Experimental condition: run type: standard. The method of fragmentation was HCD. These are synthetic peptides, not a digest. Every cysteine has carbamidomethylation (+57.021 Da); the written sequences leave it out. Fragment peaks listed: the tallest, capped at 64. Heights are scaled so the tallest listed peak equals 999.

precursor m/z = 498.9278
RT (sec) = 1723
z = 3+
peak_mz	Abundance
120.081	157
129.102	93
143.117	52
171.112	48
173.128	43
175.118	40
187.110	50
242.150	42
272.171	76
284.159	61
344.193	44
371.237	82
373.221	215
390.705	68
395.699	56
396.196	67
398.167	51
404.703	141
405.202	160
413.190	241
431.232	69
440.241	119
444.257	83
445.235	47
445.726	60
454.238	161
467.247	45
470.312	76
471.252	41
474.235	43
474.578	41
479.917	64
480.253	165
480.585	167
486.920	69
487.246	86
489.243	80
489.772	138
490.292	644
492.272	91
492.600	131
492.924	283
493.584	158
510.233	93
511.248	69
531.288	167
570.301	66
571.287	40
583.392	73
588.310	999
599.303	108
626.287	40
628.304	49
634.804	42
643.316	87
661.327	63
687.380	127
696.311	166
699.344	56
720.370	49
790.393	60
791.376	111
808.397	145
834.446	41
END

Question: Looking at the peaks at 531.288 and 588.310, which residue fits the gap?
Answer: Subtraction gives 57.022, which matches the residue mass of glycine (G) (57.021).

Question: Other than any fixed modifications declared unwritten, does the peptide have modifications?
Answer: The answer is no.

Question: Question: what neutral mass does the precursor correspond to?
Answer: In daltons, 1493.762, from (m/z − 1.00728) × 3.

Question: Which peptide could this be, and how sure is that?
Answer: QKQFEFVGSAPTR, probability 0.99

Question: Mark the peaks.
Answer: [(175.118, "y1"), (373.221, "y3"), (187.110, "y3²⁺"), (444.257, "y4"), (531.288, "y5"), (588.310, "y6"), (687.380, "y7"), (344.193, "y7²⁺"), (834.446, "y8"), (661.327, "b5"), (808.397, "b6"), (404.703, "b6²⁺"), (454.238, "b7²⁺"), (570.301, "y6-H2O"), (571.287, "y6-NH3"), (120.081, "b2-H2O²⁺"), (643.316, "b5-H2O"), (790.393, "b6-H2O"), (791.376, "b6-NH3"), (395.699, "b6-H2O²⁺"), (396.196, "b6-NH3²⁺"), (445.235, "b7-H2O²⁺"), (445.726, "b7-NH3²⁺"), (474.235, "b8-NH3²⁺"), (492.924, "p-H2O³⁺")]

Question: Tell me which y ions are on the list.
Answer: y1, y3, y4, y5, y6, y7 and y8.

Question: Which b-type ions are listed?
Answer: b5, b6 and b7.

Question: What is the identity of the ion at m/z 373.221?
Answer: Peak m/z 373.221 -> y3: the last 3 residues (PTR), charge 1+.

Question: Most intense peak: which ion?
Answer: Ion: y6. m/z: 588.310. Corresponds to the last 6 residues (GSAPTR), charge 1+.